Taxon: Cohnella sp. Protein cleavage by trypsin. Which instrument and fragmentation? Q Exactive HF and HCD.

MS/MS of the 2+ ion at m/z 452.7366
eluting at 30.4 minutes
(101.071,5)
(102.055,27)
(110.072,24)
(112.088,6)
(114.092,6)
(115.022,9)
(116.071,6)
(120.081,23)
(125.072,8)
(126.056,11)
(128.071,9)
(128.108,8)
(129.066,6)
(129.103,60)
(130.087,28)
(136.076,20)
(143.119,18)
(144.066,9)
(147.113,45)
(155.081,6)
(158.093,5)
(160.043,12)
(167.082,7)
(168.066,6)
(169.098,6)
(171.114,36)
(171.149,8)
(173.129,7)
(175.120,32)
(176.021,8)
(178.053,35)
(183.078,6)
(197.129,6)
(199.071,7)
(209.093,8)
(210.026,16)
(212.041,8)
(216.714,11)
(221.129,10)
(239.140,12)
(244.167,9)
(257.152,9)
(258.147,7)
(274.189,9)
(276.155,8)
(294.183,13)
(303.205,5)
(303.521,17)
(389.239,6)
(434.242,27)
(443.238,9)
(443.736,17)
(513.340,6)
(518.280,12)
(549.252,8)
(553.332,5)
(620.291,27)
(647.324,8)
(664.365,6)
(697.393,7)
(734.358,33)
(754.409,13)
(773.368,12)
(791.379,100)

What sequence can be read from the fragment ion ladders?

The neutral mass of the precursor (m/z 452.7366, 2+) is 903.459 Da.

y ladder (C-terminus first), start = water + proton (19.018):
y1 147.113: +128.095 = K
y2 276.155: +129.042 = E
y3 389.239: +113.084 = L/I
y4 518.280: +129.041 = E
y5 647.324: +129.044 = E
y6 734.358: +87.034 = S
y7 791.379: +57.021 = G
Taking the last y ion from MH+ leaves 113.09 = L/I

Reading from the N-terminal end, the b series starts at a proton (1.007):
b2 171.114: +170.107 = tentatively A + V, or G + L/I, order unknown
b3 258.147: +87.033 = S

With a calculated mass of 903.455 Da, LGSEELEK is the matched peptide. The steps do not tell L from I, so the letters chosen there are not shown by the ladders.

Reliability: 0.99
Interpreted peaks:
mz,ion
791.379,y7
129.103,y1-18
147.113,y1
171.114,b2
734.358,y6
130.087,y1-17
102.055,immonium E
143.119,a2
443.736,p-18(2+)
773.368,y7-18
518.280,y4
647.324,y5
276.155,y2
258.147,b3
389.239,y3